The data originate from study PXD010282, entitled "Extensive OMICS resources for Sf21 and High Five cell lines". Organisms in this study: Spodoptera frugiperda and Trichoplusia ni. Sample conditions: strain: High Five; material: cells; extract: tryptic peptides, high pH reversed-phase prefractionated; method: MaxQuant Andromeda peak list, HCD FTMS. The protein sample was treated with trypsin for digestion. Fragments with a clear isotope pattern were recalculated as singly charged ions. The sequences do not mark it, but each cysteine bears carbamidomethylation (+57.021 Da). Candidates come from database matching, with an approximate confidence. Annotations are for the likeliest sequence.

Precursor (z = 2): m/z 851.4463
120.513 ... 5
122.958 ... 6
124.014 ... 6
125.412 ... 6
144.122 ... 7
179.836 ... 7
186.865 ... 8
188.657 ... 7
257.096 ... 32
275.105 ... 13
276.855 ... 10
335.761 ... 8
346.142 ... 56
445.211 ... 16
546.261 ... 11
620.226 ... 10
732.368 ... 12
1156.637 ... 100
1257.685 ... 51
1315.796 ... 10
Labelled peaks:
- y7, 732.368
- y11, 1156.637
- y12 +T, 1257.685
- b2 +[Acetyl]-TM, 275.105
- b3 +A, 346.142
- b4 +V, 445.211
- b5 +T, 546.261
- b2-H2O, 257.096
Leading candidate: [Acetyl]-TMAVTPITLSGNLGER - probable, 90%
Modified residues: acetylation on the N-terminus | Precursor error: +0.8 ppm | Intensity explained: 76% | Backbone bonds with an ion: 5 of 15 | Protein's organism: Trichoplusia ni | Observed mass: 1700.878 Da | Order not shown by the fragments: T1-M2, P6-L9, S10-R16